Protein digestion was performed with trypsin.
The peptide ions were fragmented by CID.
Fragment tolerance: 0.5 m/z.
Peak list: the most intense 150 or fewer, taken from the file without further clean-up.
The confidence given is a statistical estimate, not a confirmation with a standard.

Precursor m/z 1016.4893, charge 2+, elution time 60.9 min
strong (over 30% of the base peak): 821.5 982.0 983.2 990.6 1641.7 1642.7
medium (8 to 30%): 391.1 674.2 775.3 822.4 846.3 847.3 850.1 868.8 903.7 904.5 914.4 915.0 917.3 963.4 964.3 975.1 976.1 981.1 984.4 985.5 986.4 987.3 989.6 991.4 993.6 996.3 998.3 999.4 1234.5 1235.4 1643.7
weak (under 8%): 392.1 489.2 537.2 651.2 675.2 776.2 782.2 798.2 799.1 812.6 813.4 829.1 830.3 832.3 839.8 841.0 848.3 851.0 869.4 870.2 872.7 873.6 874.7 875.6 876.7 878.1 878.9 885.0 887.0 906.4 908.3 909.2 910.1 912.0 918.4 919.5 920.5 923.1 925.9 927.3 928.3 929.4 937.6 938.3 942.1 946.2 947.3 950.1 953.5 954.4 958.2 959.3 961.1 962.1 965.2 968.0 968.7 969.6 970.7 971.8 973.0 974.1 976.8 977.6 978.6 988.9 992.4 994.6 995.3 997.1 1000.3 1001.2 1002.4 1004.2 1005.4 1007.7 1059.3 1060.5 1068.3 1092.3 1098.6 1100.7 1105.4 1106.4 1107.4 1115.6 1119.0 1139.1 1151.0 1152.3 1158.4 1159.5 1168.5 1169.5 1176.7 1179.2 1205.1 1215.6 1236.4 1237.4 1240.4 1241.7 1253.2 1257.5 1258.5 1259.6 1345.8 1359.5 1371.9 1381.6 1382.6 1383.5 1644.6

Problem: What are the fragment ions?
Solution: 489.2: y(4), 674.2: y(6), 775.3: y(7), 846.3: y(8), 917.3: y(9), 1105.4: y(11), 1234.5: y(12), 1381.6: y(13), 1641.7: y(15), 821.5: y(15)^2, 391.1: b(3), 651.2: b(5), 798.2: b(6), 927.3: b(7), 1257.5: b(11), 868.8: y(16)-H2O^2, 1168.5: b(10)-H2O, 392.1: b(3) 13C, 675.2: y(6) 13C, 776.2: y(7) 13C, 847.3: y(8) 13C, 918.4: y(9) 13C, 928.3: b(7) 13C, 1169.5: b(10)-H2O 13C, 1235.4: y(12) 13C, 1258.5: b(11) 13C, 1382.6: y(13) 13C, 1642.7: y(15) 13C

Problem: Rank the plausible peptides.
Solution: [+57.0215]-YGIPYFETSAATGQNVEK
Estimated confidence: high